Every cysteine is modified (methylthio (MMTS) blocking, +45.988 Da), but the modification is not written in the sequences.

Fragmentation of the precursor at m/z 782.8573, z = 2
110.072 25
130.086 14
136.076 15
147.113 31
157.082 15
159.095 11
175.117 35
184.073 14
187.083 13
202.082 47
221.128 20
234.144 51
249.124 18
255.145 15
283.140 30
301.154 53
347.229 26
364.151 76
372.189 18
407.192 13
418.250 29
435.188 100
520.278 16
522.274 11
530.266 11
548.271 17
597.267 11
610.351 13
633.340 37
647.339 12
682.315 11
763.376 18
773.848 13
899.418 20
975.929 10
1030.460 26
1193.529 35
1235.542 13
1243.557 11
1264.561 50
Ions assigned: 110.072 [imm(H)], 130.086 [y1-NH3+], 136.076 [imm(Y)], 147.113 [y1+], 184.073 [b2-H2O+], 202.082 [b2+], 283.140 [b3-H2O+], 301.154 [b3+], 372.189 [b4+], 597.267 [y10++], 647.339 [y6+], 682.315 [y12++], 773.848 [precursor-H2O++], 899.418 [y8+], 1030.460 [y9+], 1193.529 [y10+], 1264.561 [y11+]
Top hit: NSVAYMDHDTGNLK (99%)
Modified residues: none
Formula: C65H101N19O24S
Error: +0.8 ppm
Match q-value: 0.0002
Protein: Collagen alpha-1(I) chain (COL1A1, P02457)
Position in protein: 1361-1374
Species: Gallus gallus
Observed mass: 1563.700 Da

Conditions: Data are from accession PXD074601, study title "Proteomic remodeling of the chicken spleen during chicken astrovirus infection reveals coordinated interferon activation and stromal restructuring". This sample is of Gallus gallus origin. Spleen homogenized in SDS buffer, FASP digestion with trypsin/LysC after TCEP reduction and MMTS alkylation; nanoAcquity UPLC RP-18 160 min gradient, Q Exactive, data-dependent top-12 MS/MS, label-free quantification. Experimental condition: strain: specific-pathogen-free White Leghorn; material: spleen; time: 4 days post-infection. Proteins were proteolysed with trypsin. Mass spectrometer used: Q Exactive.